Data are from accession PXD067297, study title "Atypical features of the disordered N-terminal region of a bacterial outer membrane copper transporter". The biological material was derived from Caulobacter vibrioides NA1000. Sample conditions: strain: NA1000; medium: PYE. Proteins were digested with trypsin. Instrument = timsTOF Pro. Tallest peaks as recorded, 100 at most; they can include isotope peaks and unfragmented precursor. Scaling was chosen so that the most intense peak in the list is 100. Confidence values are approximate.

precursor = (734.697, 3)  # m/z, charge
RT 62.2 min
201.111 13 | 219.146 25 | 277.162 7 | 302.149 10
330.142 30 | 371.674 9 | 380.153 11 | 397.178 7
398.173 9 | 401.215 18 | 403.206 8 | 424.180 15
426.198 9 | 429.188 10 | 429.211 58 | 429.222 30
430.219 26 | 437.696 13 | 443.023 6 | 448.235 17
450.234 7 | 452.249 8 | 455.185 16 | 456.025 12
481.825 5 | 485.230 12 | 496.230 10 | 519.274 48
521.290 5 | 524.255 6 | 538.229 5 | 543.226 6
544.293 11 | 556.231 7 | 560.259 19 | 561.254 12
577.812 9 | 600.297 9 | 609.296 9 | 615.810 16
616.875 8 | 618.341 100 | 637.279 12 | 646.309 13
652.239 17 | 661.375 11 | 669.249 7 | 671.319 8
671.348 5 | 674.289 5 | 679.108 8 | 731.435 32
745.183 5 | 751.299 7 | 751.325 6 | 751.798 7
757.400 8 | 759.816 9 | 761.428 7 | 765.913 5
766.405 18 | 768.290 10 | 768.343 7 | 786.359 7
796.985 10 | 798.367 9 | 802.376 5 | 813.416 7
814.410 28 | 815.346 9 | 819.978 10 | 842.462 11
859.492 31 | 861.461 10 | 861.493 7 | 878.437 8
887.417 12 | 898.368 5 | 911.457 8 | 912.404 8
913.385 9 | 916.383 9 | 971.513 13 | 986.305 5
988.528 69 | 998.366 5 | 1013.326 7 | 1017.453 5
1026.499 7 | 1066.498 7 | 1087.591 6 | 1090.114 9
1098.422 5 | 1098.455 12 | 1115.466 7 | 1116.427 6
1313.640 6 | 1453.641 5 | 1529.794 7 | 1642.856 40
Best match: (pyro)-QAFVMNPDQTVEQLVAETAK (almost certain, 99%)
Modified residues: cyclisation to pyroglutamate on the N-terminus
Monoisotopic mass: 2201.0674 Da
Protein: Elongation factor Ts (tsf, B8GWS2)
Position in protein: 255-274
Neutral mass: 2201.069 Da
Annotation:
a3: 302.149
b3: 330.142
a4: 401.215
b4: 429.211
y4: 448.235
int. NPDQ: 455.185
y5: 519.274
b5-NH3: 543.226
y10++: 544.293
b5: 560.259
y6: 618.341
b6: 674.289
y7: 731.435
y15-NH3++: 813.416
y8-NH3: 842.462
y8: 859.492
y16-H2O++: 878.437
y16++: 887.417
y9-NH3: 971.513
y9: 988.528
y10: 1087.591
b10-NH3: 1098.455
b10: 1115.466
b13-H2O: 1453.641
y15: 1642.856